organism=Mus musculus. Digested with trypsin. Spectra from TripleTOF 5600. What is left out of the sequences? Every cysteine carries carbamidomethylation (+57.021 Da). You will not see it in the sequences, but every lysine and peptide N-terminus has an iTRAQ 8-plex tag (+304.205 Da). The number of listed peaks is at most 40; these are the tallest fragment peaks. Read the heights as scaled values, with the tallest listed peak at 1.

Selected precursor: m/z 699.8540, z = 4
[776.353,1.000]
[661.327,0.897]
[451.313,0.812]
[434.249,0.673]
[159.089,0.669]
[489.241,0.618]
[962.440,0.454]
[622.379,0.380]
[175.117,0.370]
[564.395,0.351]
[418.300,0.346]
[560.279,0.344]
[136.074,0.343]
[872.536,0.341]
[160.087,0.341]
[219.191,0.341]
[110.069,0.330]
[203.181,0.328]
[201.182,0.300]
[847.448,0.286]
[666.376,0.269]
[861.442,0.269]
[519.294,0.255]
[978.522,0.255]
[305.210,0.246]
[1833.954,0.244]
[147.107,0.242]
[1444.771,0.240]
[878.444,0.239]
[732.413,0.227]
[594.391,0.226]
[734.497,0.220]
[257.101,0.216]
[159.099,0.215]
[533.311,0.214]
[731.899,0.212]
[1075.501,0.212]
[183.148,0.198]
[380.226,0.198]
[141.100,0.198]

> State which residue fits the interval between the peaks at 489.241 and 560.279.
gap=71.038; residue=alanine (A); residue mass=71.037

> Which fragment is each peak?
175.12  y1 +R
489.24  y4 +GQE
560.28  y5 +A
661.33  y6 +T
776.35  y7 +D
962.44  y8 +W
1075.50  y9 +I
434.25  b1 +E
878.44  b5
731.90  b10 2+
861.44  b12 2+ +MQ
1444.77  b10-H2O
159.09  imm. W
305.21  tag ion

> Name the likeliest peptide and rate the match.
EVMVDDRLVTMQIWDTAGQER (0.99)